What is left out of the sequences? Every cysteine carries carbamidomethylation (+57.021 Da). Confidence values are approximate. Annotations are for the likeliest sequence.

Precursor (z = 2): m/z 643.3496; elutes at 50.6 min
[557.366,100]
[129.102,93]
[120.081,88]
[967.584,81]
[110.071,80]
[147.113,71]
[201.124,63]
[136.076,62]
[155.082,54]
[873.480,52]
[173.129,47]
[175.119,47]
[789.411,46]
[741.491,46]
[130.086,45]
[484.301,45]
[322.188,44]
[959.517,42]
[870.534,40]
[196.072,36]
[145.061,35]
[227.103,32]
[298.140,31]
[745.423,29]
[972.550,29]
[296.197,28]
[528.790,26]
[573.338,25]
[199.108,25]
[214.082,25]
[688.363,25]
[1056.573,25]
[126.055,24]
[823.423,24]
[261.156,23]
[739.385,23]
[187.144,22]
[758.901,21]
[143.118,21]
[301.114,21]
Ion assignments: y1 +K at 147.113 | y5 at 557.366 | y7 +AL at 741.491 | y8 +E at 870.534 | y9 +P at 967.584 | b2 +GS at 145.061 | y1-H2O at 129.102 | y1-NH3 at 130.086 | b3-H2O at 214.082 | b4-H2O at 301.114 | internal-PEA at 298.140
Ranked matches:
  GSSSPEALPSLLK (90%)
PTMs: none | Molecular formula: C56H96N14O20 | Precursor mass error: -6.1 ppm | Intensity explained: 35% | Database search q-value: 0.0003 | Taxon: Oryctolagus cuniculus
Further peaks fit a co-eluting peptide: DIPGLTDTTVPR/2 at m/z 642.84, with y1 at 175.119 | y5 at 573.338 | y6 at 688.363 | y7 at 789.411 | y9 at 959.517 | y10 at 1056.573

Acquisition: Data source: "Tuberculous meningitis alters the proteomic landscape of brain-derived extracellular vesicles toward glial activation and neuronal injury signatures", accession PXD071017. The sample originates from Oryctolagus cuniculus. Recorded for this sample: material: brain-derived extracellular vesicles. The digestion used trypsin. Acquisition instrument: Orbitrap Exploris 240.